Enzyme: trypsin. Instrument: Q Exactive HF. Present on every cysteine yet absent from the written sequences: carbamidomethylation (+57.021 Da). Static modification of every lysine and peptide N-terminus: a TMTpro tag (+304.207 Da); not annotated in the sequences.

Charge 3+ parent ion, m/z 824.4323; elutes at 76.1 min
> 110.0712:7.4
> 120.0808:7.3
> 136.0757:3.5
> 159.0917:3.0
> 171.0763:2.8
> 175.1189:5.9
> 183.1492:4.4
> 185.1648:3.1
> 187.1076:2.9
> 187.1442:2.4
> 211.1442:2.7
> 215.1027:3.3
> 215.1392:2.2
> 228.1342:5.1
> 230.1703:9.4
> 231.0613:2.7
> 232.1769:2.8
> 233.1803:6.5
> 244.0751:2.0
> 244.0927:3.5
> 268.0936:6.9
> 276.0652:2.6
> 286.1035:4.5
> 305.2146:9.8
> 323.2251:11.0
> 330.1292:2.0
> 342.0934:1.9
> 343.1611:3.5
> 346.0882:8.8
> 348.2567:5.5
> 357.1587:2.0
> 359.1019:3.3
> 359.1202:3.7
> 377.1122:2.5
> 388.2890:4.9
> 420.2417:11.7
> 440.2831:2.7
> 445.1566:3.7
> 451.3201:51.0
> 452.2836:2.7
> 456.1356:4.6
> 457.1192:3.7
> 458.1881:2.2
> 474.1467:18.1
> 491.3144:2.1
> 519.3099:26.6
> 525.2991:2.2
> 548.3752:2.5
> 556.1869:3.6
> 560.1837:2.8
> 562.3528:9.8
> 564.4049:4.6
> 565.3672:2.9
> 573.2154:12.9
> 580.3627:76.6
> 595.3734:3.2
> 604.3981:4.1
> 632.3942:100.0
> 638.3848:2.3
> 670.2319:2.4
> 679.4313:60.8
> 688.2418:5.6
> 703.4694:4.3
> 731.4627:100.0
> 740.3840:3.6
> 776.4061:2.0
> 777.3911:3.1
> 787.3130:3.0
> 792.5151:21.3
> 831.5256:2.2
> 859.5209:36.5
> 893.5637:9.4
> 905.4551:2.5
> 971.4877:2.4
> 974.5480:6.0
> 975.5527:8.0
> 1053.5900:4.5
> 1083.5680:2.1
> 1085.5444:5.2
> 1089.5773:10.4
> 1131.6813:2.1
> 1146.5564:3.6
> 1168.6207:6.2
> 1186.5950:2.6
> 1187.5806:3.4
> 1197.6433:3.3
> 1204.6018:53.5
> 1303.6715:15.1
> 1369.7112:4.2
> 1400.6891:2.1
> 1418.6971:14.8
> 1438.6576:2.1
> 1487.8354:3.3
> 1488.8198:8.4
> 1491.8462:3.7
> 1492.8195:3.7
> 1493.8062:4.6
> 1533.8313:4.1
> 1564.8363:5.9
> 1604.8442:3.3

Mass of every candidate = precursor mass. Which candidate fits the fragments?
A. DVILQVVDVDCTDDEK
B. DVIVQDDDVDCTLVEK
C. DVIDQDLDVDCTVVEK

Option: B; peptide: DVIVQDDDVDCTLVEK.

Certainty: confident, 99%
Fragment assignments: 187.1076 internal DV-CO, 187.1442 internal TL-CO, 215.1027 internal DV, 215.1392 internal TL, 228.1342 internal VQ, 231.0613 internal DD, 244.0927 internal QD, 276.0652 internal DC, 305.2146 intact tag, 330.1292 internal DDV, 343.1611 internal VQD, 346.0882 internal DDD, 359.1019 internal DCT-H2O, 359.1202 internal QDD, 377.1122 internal DCT, 420.2417 b1+, 445.1566 internal DDDV, 451.3201 y1+, 458.1881 internal VQDD, 474.1467 internal QDDD, 491.3144 a2+, 519.3099 b2+, 562.3528 y2-H2O+, 580.3627 y2+, 604.3981 a3+, 632.3942 b3+, 679.4313 y3+, 703.4694 a4+, 731.4627 b4+, 792.5151 y4+, 831.5256 a5+, 859.5209 b5+, 893.5637 y5+, 974.5480 b6+, 1053.5900 y6+, 1089.5773 b7+, 1168.6207 y7+, 1186.5950 b8-H2O+, 1187.5806 b8-NH3+, 1204.6018 b8+, 1303.6715 b9+, 1400.6891 b10-H2O+, 1418.6971 b10+